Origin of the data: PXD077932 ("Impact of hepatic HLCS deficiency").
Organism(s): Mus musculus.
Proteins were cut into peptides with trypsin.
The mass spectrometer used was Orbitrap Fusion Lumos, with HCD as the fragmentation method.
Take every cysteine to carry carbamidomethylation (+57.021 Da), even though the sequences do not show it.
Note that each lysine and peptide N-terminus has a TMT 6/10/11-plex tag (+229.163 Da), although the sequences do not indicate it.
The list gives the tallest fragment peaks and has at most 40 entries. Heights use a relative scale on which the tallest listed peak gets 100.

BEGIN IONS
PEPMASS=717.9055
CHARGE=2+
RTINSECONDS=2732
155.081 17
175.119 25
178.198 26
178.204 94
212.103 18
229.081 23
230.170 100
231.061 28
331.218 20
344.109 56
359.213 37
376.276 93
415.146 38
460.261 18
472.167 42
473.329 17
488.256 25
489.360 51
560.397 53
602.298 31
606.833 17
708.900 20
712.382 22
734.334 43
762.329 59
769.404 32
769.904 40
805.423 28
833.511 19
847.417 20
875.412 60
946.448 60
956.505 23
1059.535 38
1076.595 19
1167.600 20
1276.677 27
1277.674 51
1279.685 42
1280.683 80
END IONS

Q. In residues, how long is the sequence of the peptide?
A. 8 amino acid residues.

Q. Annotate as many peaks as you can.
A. y1 at 376.28 | y2 at 489.36 | y3 at 560.40 | y5 at 833.51 | y7 at 1076.60 | b1 at 359.21 | b2 at 488.26 | b3 at 602.30 | b4 at 762.33 | b5 at 875.41 | b6 at 946.45 | b7 at 1059.54 | a1 at 331.22 | a2 at 460.26 | a4 at 734.33 | a5 at 847.42 | precursor-H2O²⁺ at 708.90 | cleaved tag at 230.17

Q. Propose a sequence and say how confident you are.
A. {"EENCIALK": "99%"}